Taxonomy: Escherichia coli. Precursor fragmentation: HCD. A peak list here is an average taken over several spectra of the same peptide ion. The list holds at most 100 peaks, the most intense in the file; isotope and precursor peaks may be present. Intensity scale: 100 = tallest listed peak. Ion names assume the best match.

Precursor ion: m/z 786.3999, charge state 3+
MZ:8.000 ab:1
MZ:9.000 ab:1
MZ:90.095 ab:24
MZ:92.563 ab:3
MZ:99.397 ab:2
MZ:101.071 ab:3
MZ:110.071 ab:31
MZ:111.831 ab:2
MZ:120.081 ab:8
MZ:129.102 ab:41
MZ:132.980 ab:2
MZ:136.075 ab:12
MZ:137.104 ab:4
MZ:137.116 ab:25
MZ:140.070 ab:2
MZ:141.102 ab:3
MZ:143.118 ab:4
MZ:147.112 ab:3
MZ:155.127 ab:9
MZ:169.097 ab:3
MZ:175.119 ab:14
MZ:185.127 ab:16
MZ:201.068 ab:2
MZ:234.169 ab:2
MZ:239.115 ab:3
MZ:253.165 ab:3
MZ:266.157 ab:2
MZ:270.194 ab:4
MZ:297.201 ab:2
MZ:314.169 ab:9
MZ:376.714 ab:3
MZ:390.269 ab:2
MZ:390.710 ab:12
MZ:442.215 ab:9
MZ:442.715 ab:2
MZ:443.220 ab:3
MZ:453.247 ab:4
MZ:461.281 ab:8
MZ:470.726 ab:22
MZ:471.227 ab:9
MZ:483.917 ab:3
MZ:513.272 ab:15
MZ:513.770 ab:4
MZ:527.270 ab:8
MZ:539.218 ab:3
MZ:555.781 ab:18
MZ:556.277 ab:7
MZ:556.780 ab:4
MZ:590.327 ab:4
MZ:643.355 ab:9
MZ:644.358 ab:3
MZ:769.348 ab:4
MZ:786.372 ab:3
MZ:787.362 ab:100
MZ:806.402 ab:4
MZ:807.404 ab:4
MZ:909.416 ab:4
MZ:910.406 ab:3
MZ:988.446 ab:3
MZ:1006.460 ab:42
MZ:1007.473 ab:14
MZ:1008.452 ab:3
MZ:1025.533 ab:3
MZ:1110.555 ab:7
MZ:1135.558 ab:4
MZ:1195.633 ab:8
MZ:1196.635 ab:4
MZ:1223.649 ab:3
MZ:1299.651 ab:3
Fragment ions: 175.119 is y1 +R; 461.281 is y4 +GTK; 590.327 is y5 +E; 806.402 is y7 +SE; 909.416 is y8 +C; 1006.460 is y9 +P; 270.194 is b2 +IR; 643.355 is b5 +FPE; 390.710 is b6++ +H; 442.215 is b7++ +C; 470.726 is b8++ +G; 527.270 is b9++ +I; 1110.555 is b10 +G; 555.781 is b10++; 1223.649 is b11 +I; 988.446 is y9-H2O; 253.165 is b2-NH3; 1195.633 is a11; 201.068 is PC internal; 110.071 is Imm-H; 120.081 is Imm-F; 442.715 is b7++ 13C; 471.227 is b8++ 13C; 556.277 is b10++ 13C; 556.780 is b10++ 13C2; 644.358 is b5 13C; 807.404 is y7 13C; 910.406 is y8 13C; 1007.473 is y9 13C; 1196.635 is a11 13C
Leading candidate: IRFPEHCGIGIKPCSEEGTKR
Chance of being right: 0.99
PTMs: none
Calculated monoisotopic mass: 2356.1780 Da
Share of listed intensity explained: 45%
Bonds covered: 14 of 20
Protein's organism: Escherichia coli